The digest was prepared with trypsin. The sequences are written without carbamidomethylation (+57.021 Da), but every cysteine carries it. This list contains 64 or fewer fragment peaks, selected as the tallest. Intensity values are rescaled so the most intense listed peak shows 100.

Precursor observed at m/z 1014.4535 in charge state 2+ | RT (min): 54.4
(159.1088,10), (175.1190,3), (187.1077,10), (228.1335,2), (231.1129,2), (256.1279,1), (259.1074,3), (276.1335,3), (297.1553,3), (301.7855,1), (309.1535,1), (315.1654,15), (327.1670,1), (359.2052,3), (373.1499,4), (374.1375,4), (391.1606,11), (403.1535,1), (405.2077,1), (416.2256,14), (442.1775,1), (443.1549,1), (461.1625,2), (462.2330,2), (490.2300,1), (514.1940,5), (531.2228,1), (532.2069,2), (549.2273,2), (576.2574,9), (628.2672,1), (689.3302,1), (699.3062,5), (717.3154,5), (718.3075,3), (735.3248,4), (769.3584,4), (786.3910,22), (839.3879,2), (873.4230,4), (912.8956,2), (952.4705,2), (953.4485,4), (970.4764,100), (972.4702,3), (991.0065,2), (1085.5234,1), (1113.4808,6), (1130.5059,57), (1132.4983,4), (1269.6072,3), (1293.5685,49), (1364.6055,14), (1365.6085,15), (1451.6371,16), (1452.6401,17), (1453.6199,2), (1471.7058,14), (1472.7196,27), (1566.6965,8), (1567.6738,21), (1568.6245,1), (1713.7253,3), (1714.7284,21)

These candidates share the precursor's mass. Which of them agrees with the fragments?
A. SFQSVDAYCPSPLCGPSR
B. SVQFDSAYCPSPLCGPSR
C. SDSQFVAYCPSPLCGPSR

B
Matched b and y ions by option: 13 for A, 18 for B and 13 for C.

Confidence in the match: 99%
Peaks accounted for: {"y1": 175.1190, "b2": 187.1077, "int. VQ": 228.1335, "int. QF": 276.1335, "b3-H2O": 297.1553, "b3": 315.1654, "y3": 359.2052, "int. QFD": 391.1606, "y4": 416.2256, "int. CPSP": 442.1775, "b4": 462.2330, "int. VQFD": 490.2300, "y5": 576.2574, "y6": 689.3302, "b7-H2O": 717.3154, "b7-NH3": 718.3075, "b7": 735.3248, "y7-NH3": 769.3584, "y7": 786.3910, "y8": 873.4230, "y16-NH3^2": 912.8956, "y9-H2O": 952.4705, "y9-NH3": 953.4485, "y9": 970.4764, "y10-NH3": 1113.4808, "y10": 1130.5059, "y11": 1293.5685, "y12": 1364.6055, "y12 iso1": 1365.6085, "y13": 1451.6371, "b13": 1452.6401, "y15": 1713.7253}